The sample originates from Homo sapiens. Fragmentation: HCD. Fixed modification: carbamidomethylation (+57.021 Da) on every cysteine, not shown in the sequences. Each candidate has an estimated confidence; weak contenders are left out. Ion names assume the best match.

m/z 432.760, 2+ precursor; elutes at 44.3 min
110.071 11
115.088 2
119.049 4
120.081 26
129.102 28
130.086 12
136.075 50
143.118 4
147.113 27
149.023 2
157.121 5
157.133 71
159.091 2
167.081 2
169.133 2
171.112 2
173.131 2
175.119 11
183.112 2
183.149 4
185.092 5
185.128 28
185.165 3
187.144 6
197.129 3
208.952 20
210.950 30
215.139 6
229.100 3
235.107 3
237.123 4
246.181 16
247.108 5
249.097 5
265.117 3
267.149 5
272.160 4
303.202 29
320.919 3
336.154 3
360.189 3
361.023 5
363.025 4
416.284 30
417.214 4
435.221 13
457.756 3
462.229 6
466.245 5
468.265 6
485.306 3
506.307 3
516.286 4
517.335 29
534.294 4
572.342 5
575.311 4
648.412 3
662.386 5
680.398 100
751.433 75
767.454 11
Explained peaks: 147.113 -> y1; 246.181 -> y2; 303.202 -> y3; 416.284 -> y4; 517.335 -> y5; 680.398 -> y6; 751.433 -> y7; 185.128 -> b2; 129.102 -> y1-H2O; 130.086 -> y1-NH3; 662.386 -> y6-H2O; 157.133 -> a2; 143.118 -> internal LG-CO; 171.112 -> internal LG; 187.144 -> internal TL-CO; 197.129 -> internal TL-H2O; 215.139 -> internal TL; 235.107 -> internal AY; 237.123 -> internal YT-CO; 247.108 -> internal YT-H2O; 265.117 -> internal YT; 272.160 -> internal TLG; 336.154 -> internal AYT; 435.221 -> internal YTLG; 136.075 -> immonium Y
Rank 1: LAYTLGVK (good, 90%)
PTMs: none
Formula: C41H69N9O11
Calculated mass: 863.5117 Da
Matched intensity: 71%
Bonds covered: 7 of 7
Precursor neutral mass: 863.505 Da
Residues the ladder does not order: none